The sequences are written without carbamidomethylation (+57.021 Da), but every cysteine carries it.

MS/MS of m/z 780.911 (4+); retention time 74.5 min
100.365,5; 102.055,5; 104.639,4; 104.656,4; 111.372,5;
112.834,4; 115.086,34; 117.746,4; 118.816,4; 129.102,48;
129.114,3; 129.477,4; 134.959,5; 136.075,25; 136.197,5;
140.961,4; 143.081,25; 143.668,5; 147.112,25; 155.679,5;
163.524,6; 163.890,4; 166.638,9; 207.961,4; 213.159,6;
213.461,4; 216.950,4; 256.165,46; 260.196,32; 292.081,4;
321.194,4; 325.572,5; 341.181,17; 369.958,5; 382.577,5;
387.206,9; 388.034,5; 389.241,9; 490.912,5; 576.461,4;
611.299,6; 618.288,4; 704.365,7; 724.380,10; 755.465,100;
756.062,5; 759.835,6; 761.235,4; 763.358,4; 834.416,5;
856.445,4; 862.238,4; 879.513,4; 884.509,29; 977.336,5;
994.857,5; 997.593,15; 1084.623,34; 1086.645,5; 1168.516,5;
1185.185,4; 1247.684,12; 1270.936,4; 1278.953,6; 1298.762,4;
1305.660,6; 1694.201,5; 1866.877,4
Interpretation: [Carbamyl]-VLMSHLGRPDGVPMPDKYSLEPVAVELK
P(correct): 0.99
Mods: carbamylation on the N-terminus
Molecular formula: C139H226N36O41S2
Source protein: Phosphoglycerate kinase 1 (PGK1, P00558)
Location: 59-86
Taxon: Homo sapiens
Assigned peaks: {"102.055": "imm. E", "115.086": "a1", "129.102": "y1-H2O", "129.114": "imm. R", "136.075": "imm. Y", "143.081": "b1", "147.112": "y1", "256.165": "b2", "260.196": "y2", "321.194": "y6-NH3++", "341.181": "internal PDK", "387.206": "b3", "389.241": "y3", "611.299": "b5", "704.365": "internal PDKYSL", "724.380": "b6", "755.465": "y7", "884.509": "y8", "997.593": "y9", "1084.623": "y10", "1247.684": "y11", "1305.660": "b12"}

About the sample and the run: Sample from Homo sapiens. The sample: clinical group: histologically normal; time: adult; material: CD8+ T cells; extract: basic reversed-phase peptide fractionation; method: basic reversed-phase fractionation, LTQ Orbitrap Velos; fraction: 09. Fragmentation technique: HCD.